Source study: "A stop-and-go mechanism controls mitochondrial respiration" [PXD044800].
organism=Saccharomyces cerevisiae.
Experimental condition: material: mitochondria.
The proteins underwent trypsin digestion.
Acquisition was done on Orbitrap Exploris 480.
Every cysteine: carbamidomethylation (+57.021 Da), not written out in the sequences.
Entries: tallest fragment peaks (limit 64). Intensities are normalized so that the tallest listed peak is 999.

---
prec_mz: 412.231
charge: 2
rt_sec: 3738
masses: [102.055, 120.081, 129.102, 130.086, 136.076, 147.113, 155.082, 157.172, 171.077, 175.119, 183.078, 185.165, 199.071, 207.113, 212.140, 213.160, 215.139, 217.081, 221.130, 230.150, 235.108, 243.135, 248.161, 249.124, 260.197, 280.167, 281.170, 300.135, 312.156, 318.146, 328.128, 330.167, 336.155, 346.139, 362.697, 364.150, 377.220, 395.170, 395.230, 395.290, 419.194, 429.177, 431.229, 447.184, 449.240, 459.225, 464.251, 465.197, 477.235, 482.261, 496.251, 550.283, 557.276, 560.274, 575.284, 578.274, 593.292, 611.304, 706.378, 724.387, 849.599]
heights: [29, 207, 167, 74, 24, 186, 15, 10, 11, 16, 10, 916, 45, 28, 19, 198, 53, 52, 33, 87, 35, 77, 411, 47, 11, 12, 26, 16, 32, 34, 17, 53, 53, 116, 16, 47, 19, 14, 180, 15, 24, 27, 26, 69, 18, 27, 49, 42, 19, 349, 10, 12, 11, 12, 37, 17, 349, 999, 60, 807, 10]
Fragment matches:
147.113	y(1)
248.161	y(2)
395.230	y(3)
482.261	y(4)
611.304	y(5)
724.387	y(6)
362.697	y(6)^2
213.160	b(2)
129.102	y(1)-H2O
130.086	y(1)-NH3
230.150	y(2)-H2O
377.220	y(3)-H2O
464.251	y(4)-H2O
593.292	y(5)-H2O
706.378	y(6)-H2O
185.165	a(2)
199.071	int(ES-H2O)
207.113	int(SF-CO)
215.139	int(LE-CO)
217.081	int(ES)
221.130	int(FT-CO)
235.108	int(SF)
243.135	int(LE)
249.124	int(FT)
312.156	int(LES-H2O)
318.146	int(SFT-H2O)
330.167	int(LES)
336.155	int(SFT)
346.139	int(ESF-H2O)
364.150	int(ESF)
465.197	int(ESFT)
477.235	int(LESF)
102.055	immonium E
120.081	immonium F
Top candidate: VLESFTK
Confidence: confident
PTMs: none; Formula: C38H62N8O12; Monoisotopic mass: 822.4487 Da; Bonds covered: 6 of 6; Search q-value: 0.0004; Protein match: MIOREX complex component 9 (MRX9, Q07349); Protein positions: 251-257; Observed mass: 822.447 Da